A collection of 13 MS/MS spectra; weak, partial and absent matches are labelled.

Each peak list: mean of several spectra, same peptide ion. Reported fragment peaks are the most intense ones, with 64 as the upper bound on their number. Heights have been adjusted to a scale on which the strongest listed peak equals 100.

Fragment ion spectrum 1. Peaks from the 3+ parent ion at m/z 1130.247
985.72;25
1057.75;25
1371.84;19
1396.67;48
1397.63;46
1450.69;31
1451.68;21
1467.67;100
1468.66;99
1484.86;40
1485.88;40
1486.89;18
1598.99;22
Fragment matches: 985.72 [y9], 1484.86 [y14], 1396.67 [b14], 1467.67 [b15], 1450.69 [b15-NH3], 1397.63 [b14+i], 1451.68 [b15-NH3+i], 1468.66 [b15+i], 1485.88 [y14+i]
Best candidate: YGIDATNVGDEGGFAPNILNANEALDLLVTAIK [60%]

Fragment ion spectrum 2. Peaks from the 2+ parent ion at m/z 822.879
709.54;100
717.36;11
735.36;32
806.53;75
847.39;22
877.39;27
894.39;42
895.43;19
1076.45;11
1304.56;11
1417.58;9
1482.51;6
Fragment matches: 847.39 [y7], 1417.58 [y12], 709.54 [y12^2], 717.36 [y6-NH3], 894.39 [b8-NH3], 895.43 [b8-NH3+i]
Best candidate: NLNNNNNINNNMNK [60%]

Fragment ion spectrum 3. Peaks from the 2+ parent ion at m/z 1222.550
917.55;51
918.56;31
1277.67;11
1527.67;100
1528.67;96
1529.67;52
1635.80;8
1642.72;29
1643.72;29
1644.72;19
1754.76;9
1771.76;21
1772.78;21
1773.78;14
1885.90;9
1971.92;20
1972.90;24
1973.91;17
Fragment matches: 1527.67 [y12], 1642.72 [y13], 1771.76 [y14], 1971.92 [y16], 917.55 [b8], 1754.76 [y14-NH3], 918.56 [b8+i], 1528.67 [y12+i], 1643.72 [y13+i], 1772.78 [y14+i], 1972.90 [y16+i]
Best candidate: YPIVSIEDPFDQDDWENYAK [60%]

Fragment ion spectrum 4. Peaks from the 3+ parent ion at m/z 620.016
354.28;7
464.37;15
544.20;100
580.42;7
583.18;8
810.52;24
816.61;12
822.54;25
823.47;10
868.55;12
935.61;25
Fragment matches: 464.37 [y4], 354.28 [y6^2], 822.54 [y7], 935.61 [y8], 544.20 [y14^3], 810.52 [b7], 823.47 [y7+i]
Best candidate: DLKPENLLLDKDGFIK [90%]

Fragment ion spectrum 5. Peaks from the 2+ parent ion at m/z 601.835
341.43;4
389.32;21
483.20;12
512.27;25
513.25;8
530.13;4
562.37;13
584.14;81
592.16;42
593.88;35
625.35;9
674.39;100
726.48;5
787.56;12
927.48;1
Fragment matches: 389.32 [y3], 674.39 [y6], 787.56 [y7], 512.27 [b5-NH3], 625.35 [b6-NH3], 726.48 [b7-NH3], 513.25 [b5-NH3+i]
Best candidate: EATNILTAELK [90%]

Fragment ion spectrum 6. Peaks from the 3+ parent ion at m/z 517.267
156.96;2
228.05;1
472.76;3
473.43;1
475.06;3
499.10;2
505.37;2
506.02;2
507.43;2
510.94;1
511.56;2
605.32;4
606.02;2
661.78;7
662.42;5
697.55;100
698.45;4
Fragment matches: 475.06 [y8^2], 605.32 [y10^2], 661.78 [y11^2], 697.55 [y12^2], 507.43 [b10-H2O^2]
Best candidate: GVAINFVTNDDKEK [90%]

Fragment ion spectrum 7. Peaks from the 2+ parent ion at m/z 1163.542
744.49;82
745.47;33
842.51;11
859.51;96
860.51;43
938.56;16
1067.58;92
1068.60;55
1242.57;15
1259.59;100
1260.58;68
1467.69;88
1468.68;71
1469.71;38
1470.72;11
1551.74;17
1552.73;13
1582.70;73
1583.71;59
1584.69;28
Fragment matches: 744.49 [y7], 859.51 [y8], 1259.59 [y12], 1551.74 [y14], 938.56 [b7], 1067.58 [b8], 1467.69 [b12], 1582.70 [b13], 842.51 [y8-NH3], 1242.57 [y12-NH3], 745.47 [y7+i], 860.51 [y8+i], 1068.60 [b8+i], 1260.58 [y12+i], 1468.68 [b12+i], 1552.73 [y14+i], 1583.71 [b13+i]
Best candidate: YRVENLYEGPMDDEAANAIR [90%]

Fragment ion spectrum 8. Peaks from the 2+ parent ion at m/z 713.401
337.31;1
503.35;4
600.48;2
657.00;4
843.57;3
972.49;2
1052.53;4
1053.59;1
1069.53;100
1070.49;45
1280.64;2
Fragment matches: 503.35 [y4], 843.57 [y7], 972.49 [y8], 1069.53 [y9], 1052.53 [y9-NH3], 1053.59 [y9-NH3+i], 1070.49 [y9+i]
Best candidate: DIKPENILLENK [90%]

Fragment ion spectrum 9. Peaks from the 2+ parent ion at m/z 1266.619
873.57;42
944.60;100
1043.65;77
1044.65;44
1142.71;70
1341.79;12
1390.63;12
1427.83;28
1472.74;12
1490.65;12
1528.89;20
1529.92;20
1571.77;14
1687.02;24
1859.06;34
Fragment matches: 873.57 [y8], 944.60 [y9], 1043.65 [y10], 1142.71 [y11], 1427.83 [y14], 1528.89 [y15], 1687.02 [y17], 1859.06 [y19], 1390.63 [b14], 1472.74 [b15-NH3], 1571.77 [b16-NH3], 1044.65 [y10+i], 1529.92 [y15+i]
Best candidate: SQDDEVGDGTTSVVVVAGELLNEAK [90%]

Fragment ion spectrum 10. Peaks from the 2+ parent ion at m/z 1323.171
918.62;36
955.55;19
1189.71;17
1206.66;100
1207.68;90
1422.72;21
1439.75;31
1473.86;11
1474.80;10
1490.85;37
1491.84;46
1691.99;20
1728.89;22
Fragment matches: 918.62 [y8], 1206.66 [y11], 1490.85 [y14], 955.55 [b8], 1439.75 [b13], 1189.71 [y11-NH3], 1473.86 [y14-NH3], 1422.72 [b13-NH3], 1207.68 [y11+i], 1474.80 [y14-NH3+i]
Best candidate: DIYYITGESINAVSNSPFLEALTK [60%]

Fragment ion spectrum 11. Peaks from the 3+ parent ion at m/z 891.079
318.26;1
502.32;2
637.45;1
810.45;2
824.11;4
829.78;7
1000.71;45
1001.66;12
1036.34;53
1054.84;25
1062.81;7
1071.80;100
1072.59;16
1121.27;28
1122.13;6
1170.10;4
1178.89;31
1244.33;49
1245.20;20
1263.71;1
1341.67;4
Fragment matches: 637.45 [y5], 1000.71 [y16^2], 1036.34 [y17^2], 1071.80 [y18^2], 1121.27 [y19^2], 1178.89 [y20^2], 1244.33 [y21^2], 829.78 [y21^3], 1341.67 [y11-H2O]
Best candidate: IAMDVAASEFYNSENKTYDLDFK [90%]

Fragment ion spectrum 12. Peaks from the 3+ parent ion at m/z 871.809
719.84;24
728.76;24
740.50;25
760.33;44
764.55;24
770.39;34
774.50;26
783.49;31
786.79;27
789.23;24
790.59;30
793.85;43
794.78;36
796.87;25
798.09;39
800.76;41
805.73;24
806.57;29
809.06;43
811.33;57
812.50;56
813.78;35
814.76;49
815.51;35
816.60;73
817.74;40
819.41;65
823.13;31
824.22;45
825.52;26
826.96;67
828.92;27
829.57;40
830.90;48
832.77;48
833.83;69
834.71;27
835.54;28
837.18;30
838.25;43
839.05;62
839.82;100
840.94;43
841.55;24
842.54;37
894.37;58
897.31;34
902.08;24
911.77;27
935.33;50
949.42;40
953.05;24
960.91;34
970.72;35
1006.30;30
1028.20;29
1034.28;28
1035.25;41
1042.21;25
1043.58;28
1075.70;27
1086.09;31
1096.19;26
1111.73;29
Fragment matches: 760.33 [y7], 1043.58 [y10], 786.79 [y15^2], 814.76 [b15^2], 1034.28 [b19^2], 728.76 [y14^2 or b13^2]
Best candidate: KVPQIEVTFDIDANGILNVTAVEK [90%]

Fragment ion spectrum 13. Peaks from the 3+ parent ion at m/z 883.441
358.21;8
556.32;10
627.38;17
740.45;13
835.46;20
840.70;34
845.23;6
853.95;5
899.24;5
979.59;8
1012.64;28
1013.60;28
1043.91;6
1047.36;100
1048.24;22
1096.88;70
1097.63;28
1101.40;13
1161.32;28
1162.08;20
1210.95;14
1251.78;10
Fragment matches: 840.70 [y13^2], 1047.36 [y17^2], 1096.88 [y18^2], 1210.95 [y20^2], 845.23 [y21^3], 358.21 [b3], 556.32 [b5], 627.38 [b6], 740.45 [b7], 1251.78 [b21^2]
Best candidate: DIEVVAINDPFM(+15.99)DLNHLC(+57.02)YLLK [90%]

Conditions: Sample origin: Plasmodium falciparum. Spectra were acquired by CID fragmentation. MS2 resolution: low (0.5 m/z tolerance).